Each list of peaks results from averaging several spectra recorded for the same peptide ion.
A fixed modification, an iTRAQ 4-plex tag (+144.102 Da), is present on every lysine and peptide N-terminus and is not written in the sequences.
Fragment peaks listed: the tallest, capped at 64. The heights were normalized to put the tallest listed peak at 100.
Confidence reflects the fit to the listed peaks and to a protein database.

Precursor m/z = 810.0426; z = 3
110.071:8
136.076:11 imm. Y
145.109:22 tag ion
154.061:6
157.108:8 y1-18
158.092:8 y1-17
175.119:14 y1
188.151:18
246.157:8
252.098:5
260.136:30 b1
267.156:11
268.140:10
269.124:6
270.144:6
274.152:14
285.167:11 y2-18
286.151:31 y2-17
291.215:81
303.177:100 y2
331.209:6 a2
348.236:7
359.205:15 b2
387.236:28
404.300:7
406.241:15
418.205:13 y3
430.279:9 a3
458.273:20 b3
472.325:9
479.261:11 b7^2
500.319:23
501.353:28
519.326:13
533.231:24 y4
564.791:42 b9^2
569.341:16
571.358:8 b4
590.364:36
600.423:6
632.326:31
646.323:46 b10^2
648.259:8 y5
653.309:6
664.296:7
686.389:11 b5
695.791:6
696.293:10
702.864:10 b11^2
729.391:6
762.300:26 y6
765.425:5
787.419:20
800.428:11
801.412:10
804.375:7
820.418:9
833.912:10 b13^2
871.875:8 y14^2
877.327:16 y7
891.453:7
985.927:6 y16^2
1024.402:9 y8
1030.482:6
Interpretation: DVVIDRDGNYLFDNDDDQR 99%
Modified residues: only the fixed ones; Calculated monoisotopic mass: 2427.1060 Da; Bonds covered: 16 of 18; Order not fixed by the main ion series: R6-D7, G8-N9

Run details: Sample: Plasmodium falciparum. Dissociation method: HCD.